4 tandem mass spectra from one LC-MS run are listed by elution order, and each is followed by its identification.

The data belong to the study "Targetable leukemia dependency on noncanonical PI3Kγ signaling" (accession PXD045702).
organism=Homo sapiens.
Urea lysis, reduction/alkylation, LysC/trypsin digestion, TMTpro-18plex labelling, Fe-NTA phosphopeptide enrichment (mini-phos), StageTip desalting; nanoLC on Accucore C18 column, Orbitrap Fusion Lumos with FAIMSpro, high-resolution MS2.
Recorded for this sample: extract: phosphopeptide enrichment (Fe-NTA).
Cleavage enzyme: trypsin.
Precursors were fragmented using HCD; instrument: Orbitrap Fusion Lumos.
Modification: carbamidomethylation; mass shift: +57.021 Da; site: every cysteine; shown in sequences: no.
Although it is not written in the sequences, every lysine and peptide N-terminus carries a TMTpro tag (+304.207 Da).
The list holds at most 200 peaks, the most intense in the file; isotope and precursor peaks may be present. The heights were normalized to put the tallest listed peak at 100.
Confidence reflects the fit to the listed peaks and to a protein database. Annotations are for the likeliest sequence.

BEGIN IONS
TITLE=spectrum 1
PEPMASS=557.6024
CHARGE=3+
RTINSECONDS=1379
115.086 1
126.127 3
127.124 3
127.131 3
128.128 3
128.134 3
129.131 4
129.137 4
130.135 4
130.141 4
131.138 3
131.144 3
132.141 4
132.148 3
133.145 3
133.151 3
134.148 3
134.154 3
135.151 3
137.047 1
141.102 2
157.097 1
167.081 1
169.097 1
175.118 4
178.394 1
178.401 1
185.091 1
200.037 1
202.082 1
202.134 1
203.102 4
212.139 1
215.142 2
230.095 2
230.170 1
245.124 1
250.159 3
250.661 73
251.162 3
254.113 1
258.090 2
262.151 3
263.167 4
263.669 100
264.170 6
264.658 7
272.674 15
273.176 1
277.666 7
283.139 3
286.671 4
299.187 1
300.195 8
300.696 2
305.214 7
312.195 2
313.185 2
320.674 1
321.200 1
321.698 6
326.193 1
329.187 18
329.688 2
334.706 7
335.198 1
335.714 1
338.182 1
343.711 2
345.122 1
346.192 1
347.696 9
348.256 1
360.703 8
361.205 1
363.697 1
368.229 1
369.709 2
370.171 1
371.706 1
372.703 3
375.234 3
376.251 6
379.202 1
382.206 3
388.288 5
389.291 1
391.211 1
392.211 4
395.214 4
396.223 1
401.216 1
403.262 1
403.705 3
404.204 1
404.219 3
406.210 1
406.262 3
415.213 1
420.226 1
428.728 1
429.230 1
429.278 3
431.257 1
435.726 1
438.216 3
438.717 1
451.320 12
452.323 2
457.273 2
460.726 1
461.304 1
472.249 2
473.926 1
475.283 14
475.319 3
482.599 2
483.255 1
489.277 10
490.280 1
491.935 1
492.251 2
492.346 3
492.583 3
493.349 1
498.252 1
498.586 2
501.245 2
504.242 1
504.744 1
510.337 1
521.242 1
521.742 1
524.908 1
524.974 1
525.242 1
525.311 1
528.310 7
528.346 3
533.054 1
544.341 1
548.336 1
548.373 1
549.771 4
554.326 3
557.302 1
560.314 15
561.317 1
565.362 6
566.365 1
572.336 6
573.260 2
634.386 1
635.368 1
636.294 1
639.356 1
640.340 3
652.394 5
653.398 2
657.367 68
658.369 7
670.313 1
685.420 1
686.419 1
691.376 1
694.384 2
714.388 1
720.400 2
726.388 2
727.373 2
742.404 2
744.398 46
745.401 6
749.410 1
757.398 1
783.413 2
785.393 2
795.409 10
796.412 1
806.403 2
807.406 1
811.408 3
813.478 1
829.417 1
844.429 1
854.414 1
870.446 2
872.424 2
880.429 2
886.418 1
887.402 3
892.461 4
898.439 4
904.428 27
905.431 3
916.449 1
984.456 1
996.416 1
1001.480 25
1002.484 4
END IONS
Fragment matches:
- 175.118: y(1) +R
- 262.151: y(2) +S
- 375.234: y(3) +L
- 489.277: y(4) +N
- 560.314: y(5) +A
- 657.367: y(6) +P
- 329.187: y(6)++
- 744.398: y(7) +S
- 372.703: y(7)++
- 904.428: y(8) +C
- 1001.480: y(9) +P
- 501.245: y(9)++
- 549.771: y(10)++ +P
- 406.262: b(1) +T
- 573.260: b(2) +S(+79.97)
- 670.313: b(3) +P
- 245.124: y(2)-NH3
- 472.249: y(4)-NH3
- 639.356: y(6)-H2O
- 640.340: y(6)-NH3
- 320.674: y(6)-NH3++
- 726.388: y(7)-H2O
- 727.373: y(7)-NH3
- 363.697: y(7)-H2O++
- 886.418: y(8)-H2O
- 887.402: y(8)-NH3
- 984.456: y(9)-NH3
- 475.283: b(2)-H3PO4
- 572.336: b(3)-H3PO4
- 829.417: b(5)-H3PO4
- 916.449: b(6)-H3PO4
- 996.416: b(6)-H2O
- 283.139: PAN internal
- 345.122: PCS internal
- 370.171: SPAN internal
- 396.223: PANL internal
- 483.255: PANLS internal
- 305.214: whole tag
- 126.127: reporter ion
- 127.124: reporter ion
- 127.131: reporter ion
- 128.128: reporter ion
- 128.134: reporter ion
- 129.131: reporter ion
- 129.137: reporter ion
- 130.135: reporter ion
- 130.141: reporter ion
- 131.138: reporter ion
- 131.144: reporter ion
- 132.141: reporter ion
- 132.148: reporter ion
- 133.145: reporter ion
- 133.151: reporter ion
- 134.148: reporter ion
- 134.154: reporter ion
- 135.151: reporter ion
- 329.688: y(6)++ isotope
- 490.280: y(4) isotope
- 561.317: y(5) isotope
- 658.369: y(6) isotope
- 745.401: y(7) isotope
- 905.431: y(8) isotope
- 1002.484: y(9) isotope
Leading candidate: TS(+79.97)PPCSPANLSR
Match confidence: secure, 98%
Other possibilities: -
PTMs: phosphorylation on S2
Calculated monoisotopic mass: 1669.7820 Da
Intensity explained: 43%
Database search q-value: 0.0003
Precursor neutral mass: 1669.785 Da
Order taken from the database: none

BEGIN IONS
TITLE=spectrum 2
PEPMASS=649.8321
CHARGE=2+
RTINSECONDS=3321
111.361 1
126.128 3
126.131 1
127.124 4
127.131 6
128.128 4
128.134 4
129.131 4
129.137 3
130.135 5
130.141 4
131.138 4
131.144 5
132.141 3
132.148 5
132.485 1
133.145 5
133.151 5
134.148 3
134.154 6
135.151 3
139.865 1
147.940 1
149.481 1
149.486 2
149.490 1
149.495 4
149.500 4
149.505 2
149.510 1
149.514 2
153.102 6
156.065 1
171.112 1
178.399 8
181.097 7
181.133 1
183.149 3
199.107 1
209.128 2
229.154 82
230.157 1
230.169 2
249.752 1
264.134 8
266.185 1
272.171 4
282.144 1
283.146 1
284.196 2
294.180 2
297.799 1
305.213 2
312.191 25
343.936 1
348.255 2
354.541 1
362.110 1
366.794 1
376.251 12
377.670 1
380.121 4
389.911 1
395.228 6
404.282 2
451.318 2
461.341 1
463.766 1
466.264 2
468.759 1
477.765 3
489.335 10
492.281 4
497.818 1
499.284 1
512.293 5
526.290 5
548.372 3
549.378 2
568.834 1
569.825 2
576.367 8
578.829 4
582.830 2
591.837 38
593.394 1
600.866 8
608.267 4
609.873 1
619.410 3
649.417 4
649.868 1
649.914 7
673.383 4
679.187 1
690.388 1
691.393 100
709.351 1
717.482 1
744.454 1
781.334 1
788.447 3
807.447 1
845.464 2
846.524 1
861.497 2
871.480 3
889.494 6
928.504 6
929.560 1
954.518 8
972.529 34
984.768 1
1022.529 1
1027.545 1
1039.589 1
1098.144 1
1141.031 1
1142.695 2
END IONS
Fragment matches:
- 229.154: y(2) +PL
- 608.267: y(5) +PTT(+79.97)
- 376.251: b(1) +A
- 489.335: b(2) +L
- 576.367: b(3) +S
- 691.393: b(4) +D
- 788.447: b(5) +P
- 889.494: b(6) +T
- 312.191: y(3)-H3PO4
- 673.383: b(4)-H2O
- 871.480: b(6)-H2O
- 972.529: b(7)-H3PO4
- 348.255: a(1)
- 461.341: a(2)
- 548.372: a(3)
- 861.497: a(6)
- 171.112: PT-CO internal
- 181.097: PT-H2O internal
- 199.107: PT internal
- 362.110: PTT(+79.97)-H2O internal
- 380.121: PTT(+79.97) internal
- 305.213: whole tag
- 126.128: reporter ion
- 126.131: reporter ion
- 127.124: reporter ion
- 127.131: reporter ion
- 128.128: reporter ion
- 128.134: reporter ion
- 129.131: reporter ion
- 129.137: reporter ion
- 130.135: reporter ion
- 130.141: reporter ion
- 131.138: reporter ion
- 131.144: reporter ion
- 132.141: reporter ion
- 132.148: reporter ion
- 133.145: reporter ion
- 133.151: reporter ion
- 134.148: reporter ion
- 134.154: reporter ion
- 135.151: reporter ion
- 230.157: y(2) isotope
- 549.378: a(3) isotope
Leading candidate: ALSDPTT(+79.97)PL
Match confidence: secure, 99%
Other possibilities: -
PTMs: phosphorylation on T7
Calculated monoisotopic mass: 1297.6491 Da
Intensity explained: 66%
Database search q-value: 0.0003
Precursor neutral mass: 1297.650 Da
Order taken from the database: P8-L9

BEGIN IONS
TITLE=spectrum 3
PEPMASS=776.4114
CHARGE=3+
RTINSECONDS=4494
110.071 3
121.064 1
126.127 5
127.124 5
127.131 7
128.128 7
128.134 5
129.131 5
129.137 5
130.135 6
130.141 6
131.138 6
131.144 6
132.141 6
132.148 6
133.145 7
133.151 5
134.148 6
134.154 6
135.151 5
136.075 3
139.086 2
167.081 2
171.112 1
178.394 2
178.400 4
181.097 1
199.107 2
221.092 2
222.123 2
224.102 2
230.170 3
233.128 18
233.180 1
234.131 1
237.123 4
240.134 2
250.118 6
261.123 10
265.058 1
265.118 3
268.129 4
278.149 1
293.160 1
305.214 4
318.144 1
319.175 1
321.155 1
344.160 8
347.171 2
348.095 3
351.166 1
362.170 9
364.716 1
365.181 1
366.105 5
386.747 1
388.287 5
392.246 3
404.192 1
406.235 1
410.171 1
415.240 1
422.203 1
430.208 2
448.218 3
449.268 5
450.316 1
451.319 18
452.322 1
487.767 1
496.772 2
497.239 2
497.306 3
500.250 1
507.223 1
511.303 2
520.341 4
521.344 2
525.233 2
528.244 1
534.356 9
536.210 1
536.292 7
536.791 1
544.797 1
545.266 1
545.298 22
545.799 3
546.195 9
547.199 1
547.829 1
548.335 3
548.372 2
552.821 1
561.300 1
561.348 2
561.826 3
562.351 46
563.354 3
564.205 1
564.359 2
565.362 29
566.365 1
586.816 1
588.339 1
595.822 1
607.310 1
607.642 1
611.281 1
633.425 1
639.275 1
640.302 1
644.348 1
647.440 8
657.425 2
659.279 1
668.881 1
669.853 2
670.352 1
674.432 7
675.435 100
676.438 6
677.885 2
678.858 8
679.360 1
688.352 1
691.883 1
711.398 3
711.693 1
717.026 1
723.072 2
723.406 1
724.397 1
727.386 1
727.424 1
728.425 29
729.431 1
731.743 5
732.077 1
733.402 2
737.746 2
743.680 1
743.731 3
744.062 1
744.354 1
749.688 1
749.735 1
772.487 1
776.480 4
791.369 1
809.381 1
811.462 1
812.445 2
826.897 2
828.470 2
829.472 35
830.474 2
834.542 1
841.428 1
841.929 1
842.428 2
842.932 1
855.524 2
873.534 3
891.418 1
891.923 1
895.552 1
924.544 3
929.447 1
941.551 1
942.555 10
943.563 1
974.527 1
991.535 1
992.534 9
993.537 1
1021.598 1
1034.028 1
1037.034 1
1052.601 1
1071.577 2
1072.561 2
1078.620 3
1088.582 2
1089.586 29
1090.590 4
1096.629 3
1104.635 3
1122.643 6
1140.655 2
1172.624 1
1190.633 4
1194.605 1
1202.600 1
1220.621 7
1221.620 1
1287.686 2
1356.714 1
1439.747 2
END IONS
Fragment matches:
- 451.319: y(1) +K
- 565.362: y(2) +N
- 728.425: y(3) +Y
- 364.716: y(3)++
- 829.472: y(4) +T
- 415.240: y(4)++
- 992.534: y(5) +Y
- 496.772: y(5)++
- 1089.586: y(6) +P
- 545.298: y(6)++
- 1190.633: y(7) +T
- 595.822: y(7)++
- 1287.686: y(8) +P
- 644.348: y(8)++
- 826.897: y(11)++ +PTS(+79.97)
- 392.246: b(1) +S
- 449.268: b(2) +G
- 562.351: b(3) +I
- 675.435: b(4) +I
- 772.487: b(5) +P
- 873.534: b(6) +T
- 548.335: y(2)-NH3
- 711.398: y(3)-NH3
- 811.462: y(4)-H2O
- 812.445: y(4)-NH3
- 406.235: y(4)-H2O++
- 974.527: y(5)-H2O
- 487.767: y(5)-H2O++
- 1071.577: y(6)-H2O
- 1072.561: y(6)-NH3
- 536.292: y(6)-H2O++
- 1172.624: y(7)-H2O
- 586.816: y(7)-H2O++
- 1356.714: y(9)-H3PO4
- 678.858: y(9)-H3PO4++
- 657.425: b(4)-H2O
- 855.524: b(6)-H2O
- 942.555: b(7)-H3PO4
- 1140.655: b(9)-H3PO4
- 1220.621: b(9)-H2O
- 534.356: a(3)
- 647.440: a(4)
- 171.112: GI internal
- 181.097: PT-H2O internal
- 199.107: PT internal
- 233.128: PY-CO internal
- 237.123: YT-CO internal
- 261.123: PY internal
- 265.058: S(+79.97)P internal
- 265.118: YT internal
- 344.160: TPY-H2O internal
- 348.095: PTS(+79.97)-H2O internal
- 362.170: TPY internal
- 366.105: PTS(+79.97) internal
- 525.233: PYTY internal
- 564.205: PTS(+79.97)PT internal
- 639.275: PYTYN internal
- 136.075: imm. Y
- 305.214: whole tag
- 126.127: reporter ion
- 127.124: reporter ion
- 127.131: reporter ion
- 128.128: reporter ion
- 128.134: reporter ion
- 129.131: reporter ion
- 129.137: reporter ion
- 130.135: reporter ion
- 130.141: reporter ion
- 131.138: reporter ion
- 131.144: reporter ion
- 132.141: reporter ion
- 132.148: reporter ion
- 133.145: reporter ion
- 133.151: reporter ion
- 134.148: reporter ion
- 134.154: reporter ion
- 135.151: reporter ion
- 234.131: PY-CO internal isotope
- 452.322: y(1) isotope
- 536.791: y(6)-H2O++ isotope
- 545.799: y(6)++ isotope
- 563.354: b(3) isotope
- 564.359: b(3) 2nd isotope
- 566.365: y(2) isotope
- 676.438: b(4) isotope
- 679.360: y(9)-H3PO4++ isotope
- 729.431: y(3) isotope
- 830.474: y(4) isotope
- 943.563: b(7)-H3PO4 isotope
- 993.537: y(5) isotope
- 1090.590: y(6) isotope
- 1221.620: b(9)-H2O isotope
Leading candidate: SGIIPTS(+79.97)PTPYTYNK
Match confidence: secure, 99%
Other possibilities: -
PTMs: phosphorylation on S7
Calculated monoisotopic mass: 2326.2107 Da
Intensity explained: 76%
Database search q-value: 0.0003
Precursor neutral mass: 2326.212 Da
Order taken from the database: none

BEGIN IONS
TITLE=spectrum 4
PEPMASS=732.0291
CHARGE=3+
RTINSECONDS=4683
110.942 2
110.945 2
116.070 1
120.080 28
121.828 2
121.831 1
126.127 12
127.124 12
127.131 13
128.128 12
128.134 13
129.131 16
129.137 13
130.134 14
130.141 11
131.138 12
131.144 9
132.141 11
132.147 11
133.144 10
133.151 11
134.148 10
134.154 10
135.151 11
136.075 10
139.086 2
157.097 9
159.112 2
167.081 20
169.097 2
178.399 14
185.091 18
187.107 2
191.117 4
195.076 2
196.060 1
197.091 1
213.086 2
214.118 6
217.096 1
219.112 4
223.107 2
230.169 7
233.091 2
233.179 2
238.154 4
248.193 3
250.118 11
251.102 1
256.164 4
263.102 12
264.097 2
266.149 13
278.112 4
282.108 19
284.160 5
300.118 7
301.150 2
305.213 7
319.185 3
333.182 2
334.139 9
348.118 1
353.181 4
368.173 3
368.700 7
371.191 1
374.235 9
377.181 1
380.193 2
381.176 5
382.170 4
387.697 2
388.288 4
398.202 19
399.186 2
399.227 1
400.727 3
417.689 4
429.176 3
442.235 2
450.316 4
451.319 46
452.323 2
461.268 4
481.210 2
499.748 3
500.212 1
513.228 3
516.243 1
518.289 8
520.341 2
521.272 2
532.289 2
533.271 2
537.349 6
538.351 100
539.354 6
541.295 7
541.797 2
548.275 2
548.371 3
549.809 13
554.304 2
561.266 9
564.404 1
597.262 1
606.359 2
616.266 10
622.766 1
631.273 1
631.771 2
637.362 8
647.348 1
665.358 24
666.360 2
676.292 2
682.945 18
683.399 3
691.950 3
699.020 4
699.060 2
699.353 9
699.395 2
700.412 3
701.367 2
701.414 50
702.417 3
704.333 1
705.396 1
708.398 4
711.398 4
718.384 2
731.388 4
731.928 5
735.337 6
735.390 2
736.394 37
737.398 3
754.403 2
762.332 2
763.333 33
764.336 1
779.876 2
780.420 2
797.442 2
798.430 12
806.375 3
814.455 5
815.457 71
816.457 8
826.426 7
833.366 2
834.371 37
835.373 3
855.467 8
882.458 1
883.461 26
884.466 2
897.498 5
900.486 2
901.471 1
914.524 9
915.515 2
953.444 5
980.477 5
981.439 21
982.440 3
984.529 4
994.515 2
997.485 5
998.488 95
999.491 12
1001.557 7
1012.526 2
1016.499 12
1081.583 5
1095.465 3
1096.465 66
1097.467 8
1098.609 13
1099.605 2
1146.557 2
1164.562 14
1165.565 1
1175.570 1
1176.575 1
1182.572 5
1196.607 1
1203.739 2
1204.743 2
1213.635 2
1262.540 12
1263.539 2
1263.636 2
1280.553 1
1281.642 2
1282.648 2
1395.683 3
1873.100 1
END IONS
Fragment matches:
- 451.319: y(1) +K
- 538.351: y(2) +S
- 701.414: y(3) +Y
- 815.457: y(4) +N
- 914.524: y(5) +V
- 1001.557: y(6) +S
- 1098.609: y(7) +P
- 549.809: y(7)++
- 1213.635: y(8) +D
- 616.266: b(3) +S(+79.97)SG
- 763.333: b(4) +F
- 834.371: b(5) +A
- 981.439: b(6) +F
- 1096.465: b(7) +D
- 1280.553: b(9) +PS
- 520.341: y(2)-H2O
- 683.399: y(3)-H2O
- 797.442: y(4)-H2O
- 798.430: y(4)-NH3
- 399.227: y(4)-H2O++
- 897.498: y(5)-NH3
- 984.529: y(6)-NH3
- 1081.583: y(7)-NH3
- 541.295: y(7)-NH3++
- 1196.607: y(8)-NH3
- 461.268: b(2)-H3PO4
- 518.289: b(3)-H3PO4
- 665.358: b(4)-H3PO4
- 736.394: b(5)-H3PO4
- 883.461: b(6)-H3PO4
- 998.488: b(7)-H3PO4
- 1182.572: b(9)-H3PO4
- 1262.540: b(9)-H2O
- 1281.642: b(10)-H3PO4
- 1395.683: b(11)-H3PO4
- 735.337: a(4)
- 806.375: a(5)
- 953.444: a(6)
- 157.097: PS-CO internal
- 159.112: SV-CO internal
- 167.081: PS-H2O internal
- 169.097: SV-H2O internal
- 185.091: PS internal
- 187.107: SV internal
- 191.117: FA-CO internal
- 213.086: DP internal
- 214.118: VN internal
- 219.112: FA internal
- 223.107: YS-CO internal
- 233.091: YS-H2O internal
- 250.118: NY-CO internal
- 251.102: YS internal
- 263.102: FD internal
- 266.149: PSV-H2O internal
- 278.112: NY internal
- 282.108: DPS-H2O internal
- 284.160: PSV internal
- 300.118: DPS internal
- 301.150: SVN internal
- 334.139: AFD internal
- 377.181: VNY internal
- 398.202: PSVN internal
- 399.186: DPSV internal
- 481.210: FAFD internal
- 561.266: PSVNY internal
- 120.080: imm. F
- 136.075: imm. Y
- 305.213: whole tag
- 126.127: reporter ion
- 127.124: reporter ion
- 127.131: reporter ion
- 128.128: reporter ion
- 128.134: reporter ion
- 129.131: reporter ion
- 129.137: reporter ion
- 130.134: reporter ion
- 130.141: reporter ion
- 131.138: reporter ion
- 131.144: reporter ion
- 132.141: reporter ion
- 132.147: reporter ion
- 133.144: reporter ion
- 133.151: reporter ion
- 134.148: reporter ion
- 134.154: reporter ion
- 135.151: reporter ion
- 452.323: y(1) isotope
- 539.354: y(2) isotope
- 541.797: y(7)-NH3++ isotope
- 666.360: b(4)-H3PO4 isotope
- 702.417: y(3) isotope
- 737.398: b(5)-H3PO4 isotope
- 764.336: b(4) isotope
- 816.457: y(4) isotope
- 835.373: b(5) isotope
- 884.466: b(6)-H3PO4 isotope
- 982.440: b(6) isotope
- 999.491: b(7)-H3PO4 isotope
- 1097.467: b(7) isotope
- 1099.605: y(7) isotope
- 1263.539: b(9)-H2O isotope
- 1282.648: b(10)-H3PO4 isotope
Leading candidate: S(+79.97)SGFAFDPSVNYSK
Match confidence: probable, 90%
Other possibilities: SS(+79.97)GFAFDPSVNYSK - outside chance, 5%
Too few site-determining ions to place the modification firmly.
PTMs: phosphorylation on S1
Calculated monoisotopic mass: 2193.0640 Da
Intensity explained: 80%
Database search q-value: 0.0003
Precursor neutral mass: 2193.065 Da
Order taken from the database: S1-G3